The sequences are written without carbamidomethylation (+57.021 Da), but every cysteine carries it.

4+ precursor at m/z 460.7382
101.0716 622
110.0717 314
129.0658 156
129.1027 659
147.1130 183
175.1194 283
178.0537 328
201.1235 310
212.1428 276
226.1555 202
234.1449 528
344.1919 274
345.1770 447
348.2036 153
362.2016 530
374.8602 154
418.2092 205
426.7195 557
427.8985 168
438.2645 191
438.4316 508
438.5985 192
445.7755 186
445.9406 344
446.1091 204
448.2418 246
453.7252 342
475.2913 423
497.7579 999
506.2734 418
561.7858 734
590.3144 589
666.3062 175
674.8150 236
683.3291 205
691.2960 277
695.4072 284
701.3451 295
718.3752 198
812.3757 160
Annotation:
497.7579  b9++
561.7858  b10++
129.1027  y1-H2O+
101.0716  immonium Q
590.3144  y5+
426.7195  b7++
362.2016  y3+
234.1449  y2+
345.1770  y3-NH3+
475.2913  y4+
453.7252  b8-NH3++
110.0717  immonium H
701.3451  y6-NH3+
344.1919  y3-H2O+
674.8150  b12-NH3++
683.3291  b12++
418.2092  b7-NH3++
718.3752  y6+
147.1130  y1+
374.8602  b10+++
Ranked matches:
1) KRTAEHEAAQQDLQSK | 99%
Mods: none; Formula: C75H126N26O28; Theoretical neutral mass: 1838.9235 Da; Mass error: +0.1 ppm; Share of listed intensity explained: 63%; Backbone bonds with an ion: 8 of 15; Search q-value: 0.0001; Protein match: Kinectin (KTN1, Q86UP2); Organism: Homo sapiens; Order not fixed by the main ion series: K1-E7

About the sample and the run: Taxonomy: Homo sapiens. The sample: treatment: anti-DDX4 immunoprecipitation; extract: immunoprecipitate. Proteolytic enzyme: trypsin. MS/MS on LTQ Orbitrap Elite, fragmentation by HCD.